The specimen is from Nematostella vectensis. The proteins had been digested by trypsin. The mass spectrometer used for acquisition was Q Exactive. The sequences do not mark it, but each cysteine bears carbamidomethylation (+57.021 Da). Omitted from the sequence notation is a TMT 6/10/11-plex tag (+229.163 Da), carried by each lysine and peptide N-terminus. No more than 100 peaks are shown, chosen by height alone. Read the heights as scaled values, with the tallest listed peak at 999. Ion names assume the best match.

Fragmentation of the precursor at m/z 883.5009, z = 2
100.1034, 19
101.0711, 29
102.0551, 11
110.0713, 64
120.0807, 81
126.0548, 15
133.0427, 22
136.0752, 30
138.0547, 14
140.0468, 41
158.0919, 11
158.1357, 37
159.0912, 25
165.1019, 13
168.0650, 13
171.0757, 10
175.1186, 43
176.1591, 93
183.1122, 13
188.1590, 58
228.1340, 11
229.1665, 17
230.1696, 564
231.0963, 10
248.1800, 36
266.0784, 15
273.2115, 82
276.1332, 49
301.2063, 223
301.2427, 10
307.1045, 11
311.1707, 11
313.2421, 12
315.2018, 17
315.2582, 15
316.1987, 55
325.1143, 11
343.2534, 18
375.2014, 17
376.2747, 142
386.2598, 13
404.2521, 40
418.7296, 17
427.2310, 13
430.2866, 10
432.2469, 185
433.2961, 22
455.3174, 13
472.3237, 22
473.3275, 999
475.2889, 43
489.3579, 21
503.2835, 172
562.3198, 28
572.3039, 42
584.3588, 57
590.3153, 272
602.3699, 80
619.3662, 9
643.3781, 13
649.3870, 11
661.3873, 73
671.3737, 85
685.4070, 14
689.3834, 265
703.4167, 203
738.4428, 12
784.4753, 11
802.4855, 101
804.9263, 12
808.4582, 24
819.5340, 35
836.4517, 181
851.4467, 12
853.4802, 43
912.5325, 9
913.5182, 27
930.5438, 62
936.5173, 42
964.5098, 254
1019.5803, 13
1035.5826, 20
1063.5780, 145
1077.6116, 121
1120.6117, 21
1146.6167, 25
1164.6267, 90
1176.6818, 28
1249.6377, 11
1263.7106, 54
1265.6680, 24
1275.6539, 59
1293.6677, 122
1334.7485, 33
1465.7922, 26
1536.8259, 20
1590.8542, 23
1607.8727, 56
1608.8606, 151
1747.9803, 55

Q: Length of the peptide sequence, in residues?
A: 12 residues long.

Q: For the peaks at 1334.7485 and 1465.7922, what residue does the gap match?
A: Taking the difference yields 131.0437, in agreement with methionine (M), residue mass 131.0405.

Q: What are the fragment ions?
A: y1 +K (376.2747), y2 +P (473.3275), y3 +E (602.3699), y4 +T (703.4167), y5 +V (802.4855), y6 +Q (930.5438), y7 +F (1077.6116), y8 +V (1176.6818), y9 +S (1263.7106), y10 +A (1334.7485), y11 +M (1465.7922), b1 +A (301.2063), b2 +M (432.2469), b3 +A (503.2835), b4 +S (590.3153), b5 +V (689.3834), b6 +F (836.4517), b7 +Q (964.5098), b8 +V (1063.5780), b9 +T (1164.6267), b10 +E (1293.6677), y2-H2O (455.3174), y3-H2O (584.3588), y4-H2O (685.4070), y5-H2O (784.4753), y6-H2O (912.5325), y6-NH3 (913.5182), b4-H2O (572.3039), b5-H2O (671.3737), b9-H2O (1146.6167), b10-H2O (1275.6539), a1 (273.2115), a2 (404.2521), a3 (475.2889), a4 (562.3198), a5 (661.3873), a6 (808.4582), a7 (936.5173), a8 (1035.5826), a10 (1265.6680), int QV (228.1340), int TE (231.0963), int FQ (276.1332), int VFQ (375.2014), Imm-Q (101.0711), Imm-E (102.0551), Imm-F (120.0807), whole tag (230.1696)

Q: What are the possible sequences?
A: AMASVFQVTEPK
ID confidence: high

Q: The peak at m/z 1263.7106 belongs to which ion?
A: The annotation at m/z 1263.7106 is y9, which stands for the last 9 residues (SVFQVTEPK), charge 1+.

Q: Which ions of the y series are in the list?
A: y1, y2, y3, y4, y5, y6, y7, y8, y9, y10 and y11.